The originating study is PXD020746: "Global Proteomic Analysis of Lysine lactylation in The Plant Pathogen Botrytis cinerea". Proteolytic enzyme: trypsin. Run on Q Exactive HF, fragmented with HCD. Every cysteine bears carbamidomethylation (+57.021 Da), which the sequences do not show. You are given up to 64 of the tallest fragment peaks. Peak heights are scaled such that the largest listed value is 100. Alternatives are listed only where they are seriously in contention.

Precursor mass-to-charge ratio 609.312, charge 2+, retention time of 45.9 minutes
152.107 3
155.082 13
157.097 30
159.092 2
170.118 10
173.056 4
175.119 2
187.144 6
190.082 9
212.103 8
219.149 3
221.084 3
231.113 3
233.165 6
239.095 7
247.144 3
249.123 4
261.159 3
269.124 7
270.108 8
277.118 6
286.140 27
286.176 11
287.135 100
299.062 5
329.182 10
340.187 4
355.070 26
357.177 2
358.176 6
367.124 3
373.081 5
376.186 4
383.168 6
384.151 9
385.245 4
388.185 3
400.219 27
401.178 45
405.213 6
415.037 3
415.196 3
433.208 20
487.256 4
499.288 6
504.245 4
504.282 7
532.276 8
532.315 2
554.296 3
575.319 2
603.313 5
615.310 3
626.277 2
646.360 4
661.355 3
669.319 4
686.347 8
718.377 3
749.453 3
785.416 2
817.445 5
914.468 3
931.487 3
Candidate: GVEFVAK[+86.0368]NPGN
P(correct): 90%
Competing matches: nothing close
PTMs: hydroxyisobutyrylation on K7 | Formula: C54H84N14O18 | Calculated monoisotopic mass: 1216.6088 Da | Cleavages seen: 8 of 10 | Order taken from the database: G1-V2, G10-N11
Identified fragments: 155.082 (internal-PG) | 157.097 (b2) | 173.056 (y2-NH3) | 190.082 (y2) | 212.103 (internal-NP) | 219.149 (internal-FV-CO) | 247.144 (internal-FV) | 249.123 (internal-EF-CO) | 269.124 (y3-H2O) | 270.108 (y3-NH3) | 277.118 (internal-EF) | 286.140 (b3) | 286.176 (internal-AK[+86.0368]) | 287.135 (y3) | 329.182 (internal-K[+86.0368]N) | 358.176 (internal-VEF-H2O) | 376.186 (internal-VEF) | 383.168 (y4-H2O) | 384.151 (y4-NH3) | 385.245 (internal-VAK[+86.0368]) | 400.219 (b7-H2O 2+) | 401.178 (y4) | 405.213 (a4) | 415.196 (b4-H2O) | 433.208 (b4) | 499.288 (internal-VAK[+86.0368]N) | 504.282 (a5) | 532.276 (b5) | 532.315 (internal-FVAK[+86.0368]) | 575.319 (a6) | 603.313 (b6) | 615.310 (y5) | 669.319 (y6-NH3) | 686.347 (y6) | 785.416 (y7) | 817.445 (b7) | 914.468 (b8-NH3) | 931.487 (b8)